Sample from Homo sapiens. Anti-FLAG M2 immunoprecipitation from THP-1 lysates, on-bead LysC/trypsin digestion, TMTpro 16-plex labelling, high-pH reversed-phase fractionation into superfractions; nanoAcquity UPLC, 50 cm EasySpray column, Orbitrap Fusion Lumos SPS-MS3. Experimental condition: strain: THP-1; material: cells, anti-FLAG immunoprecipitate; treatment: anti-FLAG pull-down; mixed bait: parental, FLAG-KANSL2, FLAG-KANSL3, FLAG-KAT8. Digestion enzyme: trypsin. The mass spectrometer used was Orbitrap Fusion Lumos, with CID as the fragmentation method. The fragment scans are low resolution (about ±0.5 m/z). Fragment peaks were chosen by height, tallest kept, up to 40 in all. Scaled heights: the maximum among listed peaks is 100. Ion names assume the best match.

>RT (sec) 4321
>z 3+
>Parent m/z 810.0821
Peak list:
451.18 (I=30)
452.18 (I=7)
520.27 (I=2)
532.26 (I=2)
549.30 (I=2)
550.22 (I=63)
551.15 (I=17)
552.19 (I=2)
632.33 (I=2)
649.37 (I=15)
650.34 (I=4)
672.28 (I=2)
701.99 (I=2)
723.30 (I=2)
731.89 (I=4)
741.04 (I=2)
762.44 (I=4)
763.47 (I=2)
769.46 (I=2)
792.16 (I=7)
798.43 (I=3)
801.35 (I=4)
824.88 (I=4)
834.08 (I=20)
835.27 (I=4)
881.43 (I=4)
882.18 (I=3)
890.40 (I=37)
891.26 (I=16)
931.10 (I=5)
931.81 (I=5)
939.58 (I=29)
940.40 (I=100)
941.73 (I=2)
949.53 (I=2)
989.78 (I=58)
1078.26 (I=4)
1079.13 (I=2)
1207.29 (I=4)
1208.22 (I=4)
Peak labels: 451.18 [y1] | 550.22 [y2] | 649.37 [y3] | 762.44 [y4] | 520.27 [b2] | 1078.26 [b7] | 1207.29 [b8] | 834.08 [b13++] | 940.40 [b15++] | 989.78 [b16++] | 532.26 [y2-H2O] | 824.88 [b13-H2O++] | 890.40 [b14++ or y14++] | 452.18 [y1 isotope] | 551.15 [y2 isotope] | 650.34 [y3 isotope] | 763.47 [y4 isotope] | 1079.13 [b7 isotope] | 1208.22 [b8 isotope]
Best candidate: [+304.2071]-SQEGENEEGSEGELVVK[+304.2071]
Probability correct: 0.99
PTMs: a TMTpro tag on the N-terminus and a TMTpro tag on K17 | Precursor error: -0.7 ppm | Intensity explained: 79% | Cleavages seen: 7 of 16 | Organism: Homo sapiens | Neutral mass: 2427.224 Da